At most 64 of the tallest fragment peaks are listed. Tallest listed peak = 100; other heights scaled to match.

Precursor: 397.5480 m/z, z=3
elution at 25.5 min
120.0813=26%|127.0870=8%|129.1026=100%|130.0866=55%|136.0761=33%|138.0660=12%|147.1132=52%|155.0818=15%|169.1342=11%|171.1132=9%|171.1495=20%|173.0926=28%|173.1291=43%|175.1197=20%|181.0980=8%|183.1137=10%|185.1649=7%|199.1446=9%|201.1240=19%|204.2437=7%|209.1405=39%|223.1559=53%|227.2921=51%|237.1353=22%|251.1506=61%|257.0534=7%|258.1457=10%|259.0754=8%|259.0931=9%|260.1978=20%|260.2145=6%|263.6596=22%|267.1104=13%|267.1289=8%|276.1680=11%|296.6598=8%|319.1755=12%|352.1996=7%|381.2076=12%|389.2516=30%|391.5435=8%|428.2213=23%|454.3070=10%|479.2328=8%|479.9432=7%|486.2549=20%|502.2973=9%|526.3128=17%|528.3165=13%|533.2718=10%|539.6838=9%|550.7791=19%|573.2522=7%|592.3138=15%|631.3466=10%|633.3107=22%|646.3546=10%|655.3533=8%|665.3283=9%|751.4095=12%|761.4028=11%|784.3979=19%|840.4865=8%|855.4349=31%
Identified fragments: 175.1197: y1+; 276.1680: y2+; 389.2516: y3+; 526.3128: y4+; 263.6596: y4++; 655.3533: y5+; 784.3979: y6+; 855.4349: y7+; 428.2213: y7++; 237.1353: b2+; 665.3283: b6+; 319.1755: y5-H2O++; 209.1405: a2+; 391.5435: precursor-H2O+++; 352.1996: int(HIT)
Peptide candidates: {"HVVAEEHITR": "99%"}
Molecular formula: C51H83N17O16
Bond coverage: 8 of 9
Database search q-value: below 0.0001
Order not shown by the fragments: H1-V2

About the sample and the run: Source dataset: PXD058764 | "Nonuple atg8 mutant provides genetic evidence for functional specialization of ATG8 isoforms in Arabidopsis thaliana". Taxon: Arabidopsis thaliana. Recorded for this sample: strain: Col-0; material: seedlings, 7-day-old; extract: streptavidin pull-down of biotinylated proteins, on-bead trypsin digest. The protease here was trypsin. Fragmentation was carried out by HCD, with Orbitrap Exploris 480 as the instrument.